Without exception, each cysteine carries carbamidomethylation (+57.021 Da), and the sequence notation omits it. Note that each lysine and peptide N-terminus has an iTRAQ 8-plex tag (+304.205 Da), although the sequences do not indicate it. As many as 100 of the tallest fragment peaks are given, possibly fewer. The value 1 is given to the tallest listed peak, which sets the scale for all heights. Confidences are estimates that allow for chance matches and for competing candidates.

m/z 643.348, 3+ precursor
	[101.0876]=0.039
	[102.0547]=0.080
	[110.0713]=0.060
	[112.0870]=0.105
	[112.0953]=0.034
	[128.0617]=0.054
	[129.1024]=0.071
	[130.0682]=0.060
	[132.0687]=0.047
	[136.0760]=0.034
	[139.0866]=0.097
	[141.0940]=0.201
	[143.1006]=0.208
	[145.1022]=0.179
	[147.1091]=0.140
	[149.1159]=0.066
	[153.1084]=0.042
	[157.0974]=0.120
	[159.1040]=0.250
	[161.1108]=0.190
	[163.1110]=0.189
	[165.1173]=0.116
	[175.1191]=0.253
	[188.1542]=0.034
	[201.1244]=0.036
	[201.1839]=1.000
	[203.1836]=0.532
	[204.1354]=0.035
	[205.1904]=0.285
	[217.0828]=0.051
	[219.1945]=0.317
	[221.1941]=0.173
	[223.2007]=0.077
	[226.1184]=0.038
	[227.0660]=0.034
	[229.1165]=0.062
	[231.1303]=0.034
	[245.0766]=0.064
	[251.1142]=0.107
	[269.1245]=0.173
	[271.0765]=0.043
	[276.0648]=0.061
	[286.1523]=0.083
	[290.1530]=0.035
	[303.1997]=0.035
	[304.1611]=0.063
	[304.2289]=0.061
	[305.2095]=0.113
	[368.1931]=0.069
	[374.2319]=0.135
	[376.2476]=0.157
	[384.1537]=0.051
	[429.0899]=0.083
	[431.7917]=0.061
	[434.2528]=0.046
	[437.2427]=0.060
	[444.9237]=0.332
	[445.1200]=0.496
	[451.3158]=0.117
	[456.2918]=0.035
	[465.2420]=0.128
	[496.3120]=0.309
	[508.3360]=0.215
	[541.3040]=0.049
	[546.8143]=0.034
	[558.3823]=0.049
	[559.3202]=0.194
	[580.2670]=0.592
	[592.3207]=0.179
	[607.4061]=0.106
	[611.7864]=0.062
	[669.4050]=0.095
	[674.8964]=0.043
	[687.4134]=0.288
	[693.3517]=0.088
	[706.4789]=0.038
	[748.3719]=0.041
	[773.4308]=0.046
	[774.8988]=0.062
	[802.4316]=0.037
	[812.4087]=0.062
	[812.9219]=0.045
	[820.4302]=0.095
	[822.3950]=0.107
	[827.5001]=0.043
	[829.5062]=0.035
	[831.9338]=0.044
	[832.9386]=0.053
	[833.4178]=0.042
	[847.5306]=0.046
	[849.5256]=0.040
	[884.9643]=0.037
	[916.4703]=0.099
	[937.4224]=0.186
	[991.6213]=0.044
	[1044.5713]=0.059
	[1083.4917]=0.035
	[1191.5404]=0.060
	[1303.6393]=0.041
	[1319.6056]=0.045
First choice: CDLEDERVVGK, firm, 99%
Theoretical neutral mass: 1927.0294 Da
Intensity explained: 21%
Backbone bonds with an ion: 10 of 10
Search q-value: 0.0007
Neutral mass: 1927.022 Da
Residues the ladder does not order: none
Peak labels:
102.0547 → E immonium
112.0870 → R-17 immonium
305.2095 → whole tag
431.7917 → y5^2
437.2427 → a1
451.3158 → y1
465.2420 → b1
496.3120 → y6^2
508.3360 → y2
580.2670 → b2
607.4061 → y3
611.7864 → b7^2
693.3517 → b3
706.4789 → y4
822.3950 → b4
937.4224 → b5
991.6213 → y6

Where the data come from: The sample derives from Rattus rattus. The sample: material: INS-1E insulinoma cells; strain: INS-1E. Digest: trypsin. The mass spectrometer used was LTQ Orbitrap Velos, with HCD as the fragmentation method.